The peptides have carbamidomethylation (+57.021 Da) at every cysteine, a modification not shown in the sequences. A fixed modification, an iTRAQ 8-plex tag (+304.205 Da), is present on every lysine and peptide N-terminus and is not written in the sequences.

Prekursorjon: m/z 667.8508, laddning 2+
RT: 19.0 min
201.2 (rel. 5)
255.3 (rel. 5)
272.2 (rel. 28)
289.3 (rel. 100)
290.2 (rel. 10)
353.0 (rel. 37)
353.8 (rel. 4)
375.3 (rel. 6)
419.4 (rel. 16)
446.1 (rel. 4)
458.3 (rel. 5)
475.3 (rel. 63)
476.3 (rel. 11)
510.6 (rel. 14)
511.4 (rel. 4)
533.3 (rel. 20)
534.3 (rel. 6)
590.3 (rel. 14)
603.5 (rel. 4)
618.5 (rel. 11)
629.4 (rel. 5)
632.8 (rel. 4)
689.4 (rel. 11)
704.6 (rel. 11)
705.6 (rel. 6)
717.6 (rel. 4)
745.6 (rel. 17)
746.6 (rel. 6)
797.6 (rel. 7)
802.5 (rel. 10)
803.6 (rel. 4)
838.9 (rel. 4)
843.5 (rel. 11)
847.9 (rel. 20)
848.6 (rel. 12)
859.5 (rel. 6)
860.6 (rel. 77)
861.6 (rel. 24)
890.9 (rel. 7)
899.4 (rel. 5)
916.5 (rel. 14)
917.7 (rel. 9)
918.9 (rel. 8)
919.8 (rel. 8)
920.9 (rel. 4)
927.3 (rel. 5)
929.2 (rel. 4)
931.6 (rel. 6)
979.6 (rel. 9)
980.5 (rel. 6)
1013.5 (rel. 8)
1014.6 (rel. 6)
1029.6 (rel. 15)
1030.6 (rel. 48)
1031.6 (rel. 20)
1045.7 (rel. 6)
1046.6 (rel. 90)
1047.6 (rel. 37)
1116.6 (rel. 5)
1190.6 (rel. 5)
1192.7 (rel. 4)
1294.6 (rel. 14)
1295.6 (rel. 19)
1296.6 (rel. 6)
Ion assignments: 289.3 = y2; 1046.6 = b7; 860.6 = b5; 475.3 = y4; 1047.6 = b7 M+1; 272.2 = y2-NH3; 861.6 = b5 M+1; 533.3 = b2; 745.6 = b4; 419.4 = b1; 1029.6 = b7-NH3; 590.3 = y5; 916.5 = y8; 689.4 = y6; 618.5 = a3; 843.5 = b5-NH3; 476.3 = y4 M+1; 802.5 = y7; 917.7 = y8 M+1; 534.3 = b2 M+1; 931.6 = b6; 746.6 = b4 M+1; 458.3 = y4-NH3; 629.4 = b3-NH3; 717.6 = a4; 803.6 = y7 M+1
Best match: NNLVDADNR
Confidence: secure, 99%
Formula: C47[13C]7H91N18[15N]O20
Precursor error: -1.7 ppm
Bond coverage: 7 of 8
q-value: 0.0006

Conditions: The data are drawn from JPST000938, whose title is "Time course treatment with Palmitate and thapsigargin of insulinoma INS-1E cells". The sample is from Rattus rattus. Sample details: material: INS-1E insulinoma cells; strain: INS-1E. Protease: trypsin. Which instrument and fragmentation? LTQ Orbitrap Velos and CID. The fragment scans are low resolution (about ±0.5 m/z).